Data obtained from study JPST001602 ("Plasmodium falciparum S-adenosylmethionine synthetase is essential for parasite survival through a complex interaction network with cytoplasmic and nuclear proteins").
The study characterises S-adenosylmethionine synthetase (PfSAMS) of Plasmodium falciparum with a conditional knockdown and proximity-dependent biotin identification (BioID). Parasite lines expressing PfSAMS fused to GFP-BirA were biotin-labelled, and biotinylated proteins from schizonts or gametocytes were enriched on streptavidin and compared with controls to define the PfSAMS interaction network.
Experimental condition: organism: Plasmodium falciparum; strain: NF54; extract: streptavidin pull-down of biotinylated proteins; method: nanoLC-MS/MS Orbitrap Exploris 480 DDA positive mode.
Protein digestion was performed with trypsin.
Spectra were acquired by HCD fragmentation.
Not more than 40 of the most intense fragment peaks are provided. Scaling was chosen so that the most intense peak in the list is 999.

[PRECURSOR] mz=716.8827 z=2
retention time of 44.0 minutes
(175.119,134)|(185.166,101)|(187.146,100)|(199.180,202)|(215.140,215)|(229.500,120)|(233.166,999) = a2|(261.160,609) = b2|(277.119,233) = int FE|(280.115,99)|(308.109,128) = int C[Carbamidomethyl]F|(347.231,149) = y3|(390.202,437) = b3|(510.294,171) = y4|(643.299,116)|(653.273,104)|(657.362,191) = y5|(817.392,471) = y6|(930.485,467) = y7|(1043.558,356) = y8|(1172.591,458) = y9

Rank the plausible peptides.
{"LFELIC[Carbamidomethyl]FYSLK": "99%"}

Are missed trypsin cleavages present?
No, none.

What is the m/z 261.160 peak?
m/z 261.160 = b2; the first 2 residues (LF), charge 1+.